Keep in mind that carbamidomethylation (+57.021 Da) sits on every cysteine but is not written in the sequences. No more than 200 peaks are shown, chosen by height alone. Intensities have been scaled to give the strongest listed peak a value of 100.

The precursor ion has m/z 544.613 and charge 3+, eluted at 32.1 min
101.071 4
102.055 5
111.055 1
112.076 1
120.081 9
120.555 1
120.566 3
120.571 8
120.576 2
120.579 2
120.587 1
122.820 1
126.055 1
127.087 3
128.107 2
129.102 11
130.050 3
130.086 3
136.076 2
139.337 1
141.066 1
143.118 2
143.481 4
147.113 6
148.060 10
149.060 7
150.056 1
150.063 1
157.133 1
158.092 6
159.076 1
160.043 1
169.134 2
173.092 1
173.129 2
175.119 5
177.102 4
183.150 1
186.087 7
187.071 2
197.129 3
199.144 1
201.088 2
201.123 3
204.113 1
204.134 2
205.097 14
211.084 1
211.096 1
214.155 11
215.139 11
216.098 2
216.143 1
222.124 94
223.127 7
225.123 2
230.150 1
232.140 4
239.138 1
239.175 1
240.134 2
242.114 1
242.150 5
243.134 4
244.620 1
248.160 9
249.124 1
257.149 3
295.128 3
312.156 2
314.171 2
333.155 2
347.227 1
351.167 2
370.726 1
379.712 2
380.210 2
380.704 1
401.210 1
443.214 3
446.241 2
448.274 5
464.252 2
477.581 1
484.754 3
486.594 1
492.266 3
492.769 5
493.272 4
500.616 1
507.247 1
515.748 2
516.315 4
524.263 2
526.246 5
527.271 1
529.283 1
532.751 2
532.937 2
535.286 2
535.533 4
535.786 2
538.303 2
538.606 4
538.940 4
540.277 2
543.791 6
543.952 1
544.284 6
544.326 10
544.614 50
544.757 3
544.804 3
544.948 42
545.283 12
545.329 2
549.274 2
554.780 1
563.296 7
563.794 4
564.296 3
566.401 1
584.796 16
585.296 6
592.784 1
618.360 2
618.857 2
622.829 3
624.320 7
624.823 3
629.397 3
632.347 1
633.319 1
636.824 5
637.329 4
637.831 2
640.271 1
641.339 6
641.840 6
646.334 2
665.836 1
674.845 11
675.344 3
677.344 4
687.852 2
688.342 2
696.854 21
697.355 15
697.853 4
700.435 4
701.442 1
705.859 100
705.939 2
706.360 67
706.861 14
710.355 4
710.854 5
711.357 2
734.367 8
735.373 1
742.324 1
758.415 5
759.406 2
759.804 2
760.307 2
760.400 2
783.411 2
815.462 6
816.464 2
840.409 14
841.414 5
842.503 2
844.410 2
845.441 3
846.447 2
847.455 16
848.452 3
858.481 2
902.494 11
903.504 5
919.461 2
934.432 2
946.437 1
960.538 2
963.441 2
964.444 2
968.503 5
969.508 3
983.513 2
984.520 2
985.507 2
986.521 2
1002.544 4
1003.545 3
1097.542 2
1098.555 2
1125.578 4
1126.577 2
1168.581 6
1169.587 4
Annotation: no assignments
Likeliest peptide: no peptide assigned
Measured neutral mass: 1630.817 Da

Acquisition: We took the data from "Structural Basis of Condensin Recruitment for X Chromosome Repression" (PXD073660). Source species: Caenorhabditis elegans. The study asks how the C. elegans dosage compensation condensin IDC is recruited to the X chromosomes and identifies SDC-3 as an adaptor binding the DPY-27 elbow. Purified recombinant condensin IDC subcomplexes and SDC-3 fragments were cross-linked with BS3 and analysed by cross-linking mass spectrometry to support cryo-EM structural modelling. Conditions of this sample: treatment: BS3 cross-linking; dose: 0.5 mM BS3; extract: in-gel trypsin digest of cross-linked bands. Protease: trypsin. Acquisition instrument: Orbitrap Ascend.